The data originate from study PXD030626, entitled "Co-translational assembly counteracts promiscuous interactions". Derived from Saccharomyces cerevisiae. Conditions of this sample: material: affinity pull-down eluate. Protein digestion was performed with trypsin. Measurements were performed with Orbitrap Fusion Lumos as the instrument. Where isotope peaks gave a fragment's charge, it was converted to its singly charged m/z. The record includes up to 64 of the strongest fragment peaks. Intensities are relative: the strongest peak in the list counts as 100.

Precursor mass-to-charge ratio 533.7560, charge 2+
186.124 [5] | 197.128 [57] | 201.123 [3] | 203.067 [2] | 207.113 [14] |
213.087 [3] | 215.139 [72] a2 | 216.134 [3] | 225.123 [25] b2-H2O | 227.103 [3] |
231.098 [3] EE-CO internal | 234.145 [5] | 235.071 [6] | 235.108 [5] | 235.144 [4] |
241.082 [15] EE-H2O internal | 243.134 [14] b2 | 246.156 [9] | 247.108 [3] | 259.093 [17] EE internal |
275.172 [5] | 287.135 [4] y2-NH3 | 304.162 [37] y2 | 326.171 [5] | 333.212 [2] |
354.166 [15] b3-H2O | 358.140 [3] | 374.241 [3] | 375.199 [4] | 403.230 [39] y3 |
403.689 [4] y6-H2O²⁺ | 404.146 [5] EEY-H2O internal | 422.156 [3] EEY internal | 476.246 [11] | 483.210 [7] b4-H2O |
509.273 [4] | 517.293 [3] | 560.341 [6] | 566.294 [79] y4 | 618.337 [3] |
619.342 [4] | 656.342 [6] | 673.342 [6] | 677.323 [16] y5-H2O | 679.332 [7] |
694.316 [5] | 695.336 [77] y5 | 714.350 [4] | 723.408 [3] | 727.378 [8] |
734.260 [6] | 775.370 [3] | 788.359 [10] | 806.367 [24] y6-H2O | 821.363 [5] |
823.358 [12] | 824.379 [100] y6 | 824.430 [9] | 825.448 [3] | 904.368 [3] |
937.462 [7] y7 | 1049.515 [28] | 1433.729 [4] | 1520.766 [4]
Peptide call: ELEEYVER [near certain]
PTMs: none
Formula: C46H71N11O18
Precursor mass error: -0.4 ppm
Share of listed intensity explained: 65%
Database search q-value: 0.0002
From protein: Casein kinase II subunit beta (CKB1, P43639)
Position in protein: 220-227
Organism: Saccharomyces cerevisiae
Precursor neutral mass: 1065.497 Da